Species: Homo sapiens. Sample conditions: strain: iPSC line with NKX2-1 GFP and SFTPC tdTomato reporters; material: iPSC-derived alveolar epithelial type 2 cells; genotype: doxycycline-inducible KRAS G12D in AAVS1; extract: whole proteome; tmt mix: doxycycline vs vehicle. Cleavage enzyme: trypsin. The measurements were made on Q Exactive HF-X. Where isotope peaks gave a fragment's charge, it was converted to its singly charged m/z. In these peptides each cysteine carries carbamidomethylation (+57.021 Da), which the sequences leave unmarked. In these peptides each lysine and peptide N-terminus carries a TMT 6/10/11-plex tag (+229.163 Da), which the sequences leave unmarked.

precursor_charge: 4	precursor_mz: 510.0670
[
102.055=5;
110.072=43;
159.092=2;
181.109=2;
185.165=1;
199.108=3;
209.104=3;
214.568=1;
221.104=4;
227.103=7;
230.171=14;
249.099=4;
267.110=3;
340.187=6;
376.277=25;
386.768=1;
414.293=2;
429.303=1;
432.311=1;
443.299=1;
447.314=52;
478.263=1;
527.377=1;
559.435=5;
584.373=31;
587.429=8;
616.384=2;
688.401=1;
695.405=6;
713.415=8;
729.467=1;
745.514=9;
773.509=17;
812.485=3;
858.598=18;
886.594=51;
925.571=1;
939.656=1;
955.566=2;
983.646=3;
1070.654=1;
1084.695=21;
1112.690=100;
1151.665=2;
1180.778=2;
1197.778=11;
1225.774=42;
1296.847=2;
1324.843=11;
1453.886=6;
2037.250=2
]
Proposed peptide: KWLPELVEHAK (prob. 0.99)
Modifications: only the fixed ones
Formula: C88[13C]12H160N19[15N]3O22
Calculated mass: 2036.2391 Da
Intensity explained: 96%
Backbone bonds with an ion: 10 of 10
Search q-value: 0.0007
From protein: Methylmalonate-semialdehyde/malonate-semialdehyde dehydrogenase [acylating], mitochondrial (ALDH6A1, Q02252)
Order taken from the database: none
Fragment assignments: 376.28 (y1), 447.31 (y2), 584.37 (y3), 713.42 (y4), 812.49 (y5), 925.57 (y6), 1151.67 (y8), 587.43 (b1), 773.51 (b2), 886.59 (b3), 983.65 (b4), 1112.69 (b5), 1225.77 (b6), 1324.84 (b7), 1453.89 (b8), 429.30 (y2-H2O), 695.41 (y4-H2O), 559.44 (a1), 745.51 (a2), 858.60 (a3), 1084.70 (a5), 1197.78 (a6), 1296.85 (a7), 2037.25 (prec), 181.11 (internal HA-CO), 199.11 (internal PE-CO), 209.10 (internal HA), 227.10 (internal PE), 249.10 (internal EH-H2O), 267.11 (internal EH), 340.19 (internal LPE), 102.06 (imm E), 110.07 (imm H), 159.09 (imm W), 230.17 (whole tag)